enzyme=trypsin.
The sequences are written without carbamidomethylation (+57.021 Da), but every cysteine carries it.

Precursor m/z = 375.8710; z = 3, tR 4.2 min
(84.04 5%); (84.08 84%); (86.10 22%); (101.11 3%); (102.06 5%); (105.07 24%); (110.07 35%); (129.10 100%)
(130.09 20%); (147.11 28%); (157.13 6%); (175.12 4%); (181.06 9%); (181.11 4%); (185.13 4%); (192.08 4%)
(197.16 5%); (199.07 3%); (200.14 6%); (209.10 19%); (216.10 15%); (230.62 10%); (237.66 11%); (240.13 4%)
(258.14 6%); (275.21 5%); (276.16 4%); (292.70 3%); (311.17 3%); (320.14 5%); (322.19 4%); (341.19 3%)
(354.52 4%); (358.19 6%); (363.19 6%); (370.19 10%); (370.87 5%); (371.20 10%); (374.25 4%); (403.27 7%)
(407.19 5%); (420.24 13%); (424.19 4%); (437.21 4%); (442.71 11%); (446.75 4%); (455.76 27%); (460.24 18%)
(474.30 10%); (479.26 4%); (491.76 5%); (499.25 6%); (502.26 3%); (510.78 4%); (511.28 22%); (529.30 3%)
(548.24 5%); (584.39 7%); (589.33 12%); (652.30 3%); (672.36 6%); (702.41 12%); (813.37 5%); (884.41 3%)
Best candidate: SQAHIDAGAKK
Est. probability: 75%
Lower-ranked matches: SQAHIN[Deamidated]AGAKK (15%)
Measured neutral mass: 1124.591 Da
Peak assignments (first sequence):
84.04,Q-NH3 immonium
84.08,K-NH3 immonium
86.10,L/I immonium
101.11,K immonium
110.07,H immonium
129.10,y1-H2O
130.09,y1-NH3
147.11,y1
199.07,b2-NH3
216.10,b2
237.66,y5²⁺
275.21,y2
322.19,internal AHI
370.19,precursor-NH3³⁺
403.27,y4
420.24,y8²⁺
424.19,b4
437.21,internal AHID
446.75,y9-H2O²⁺
455.76,y9²⁺
474.30,y5
510.78,y10-H2O²⁺
511.28,y10-NH3²⁺
589.33,y6
652.30,b6
702.41,y7